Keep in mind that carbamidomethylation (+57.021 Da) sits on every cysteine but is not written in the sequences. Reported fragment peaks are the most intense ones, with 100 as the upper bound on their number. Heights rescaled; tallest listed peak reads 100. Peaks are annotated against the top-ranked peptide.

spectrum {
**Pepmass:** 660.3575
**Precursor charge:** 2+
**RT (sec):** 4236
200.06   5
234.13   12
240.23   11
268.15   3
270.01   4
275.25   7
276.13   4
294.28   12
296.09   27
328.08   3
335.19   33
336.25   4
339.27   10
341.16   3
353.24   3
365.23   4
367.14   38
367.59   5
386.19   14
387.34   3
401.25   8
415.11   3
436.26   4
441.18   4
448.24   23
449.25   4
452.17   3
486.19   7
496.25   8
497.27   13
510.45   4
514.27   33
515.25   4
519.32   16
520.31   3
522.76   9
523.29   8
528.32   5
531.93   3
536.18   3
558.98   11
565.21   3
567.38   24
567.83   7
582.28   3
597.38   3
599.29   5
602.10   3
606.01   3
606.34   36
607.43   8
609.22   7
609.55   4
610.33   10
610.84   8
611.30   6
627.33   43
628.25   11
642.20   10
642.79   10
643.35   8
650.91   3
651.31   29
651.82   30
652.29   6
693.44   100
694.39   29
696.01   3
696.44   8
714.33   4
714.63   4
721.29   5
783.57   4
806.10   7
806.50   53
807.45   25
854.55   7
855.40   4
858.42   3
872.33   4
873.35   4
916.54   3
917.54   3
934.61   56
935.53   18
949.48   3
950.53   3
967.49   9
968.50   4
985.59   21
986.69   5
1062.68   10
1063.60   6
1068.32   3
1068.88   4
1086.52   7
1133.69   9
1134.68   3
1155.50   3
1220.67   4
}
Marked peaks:
y2: 234.13
y3: 335.19
y4: 448.24
y5: 519.32
y6: 606.34
y7: 693.44
y8: 806.50
y9: 934.61
y10: 1062.68
y11: 1133.69
y11^2+: 567.38
y12: 1220.67
y12^2+: 610.84
b4: 386.19
b5: 514.27
b6: 627.33
b7: 714.33
b10: 985.59
b11: 1086.52
y9-H2O: 916.54
y10-H2O^2+: 522.76
b3-H2O: 240.23
b5-H2O: 496.25
b5-NH3: 497.27
b6-NH3: 610.33
b7-H2O: 696.44
b10-H2O: 967.49
a5: 486.19
p-H2O^2+: 651.82
b4 M+1: 387.34
y4 M+1: 449.25
b5 M+1: 515.25
y5 M+1: 520.31
y6 M+1: 607.43
b6 M+1: 628.25
y7 M+1: 694.39
y8 M+1: 807.45
y9 M+1: 935.53
b10 M+1: 986.69
y10 M+1: 1063.60
y11 M+1: 1134.68
Sequence: VSAQQLSSALTSK - confident, 99%
Modifications: none
Elemental formula: C55H98N16O21
Calculated mass: 1318.7092 Da
Precursor mass error: -6.7 ppm
Intensity explained: 67%
Backbone bonds with an ion: 11 of 12
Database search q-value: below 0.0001
Protein's organism: Prymnesium parvum

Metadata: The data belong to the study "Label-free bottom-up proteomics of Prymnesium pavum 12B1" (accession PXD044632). Organism(s): Prymnesium parvum. Recorded for this sample: strain: 12B1; material: lyophilized cell pellet; extract: tryptic peptides (urea/SDS lysate). For digestion, trypsin was used. Spectra were recorded on Orbitrap Fusion using CID fragmentation. MS2 resolution: low (0.5 m/z tolerance).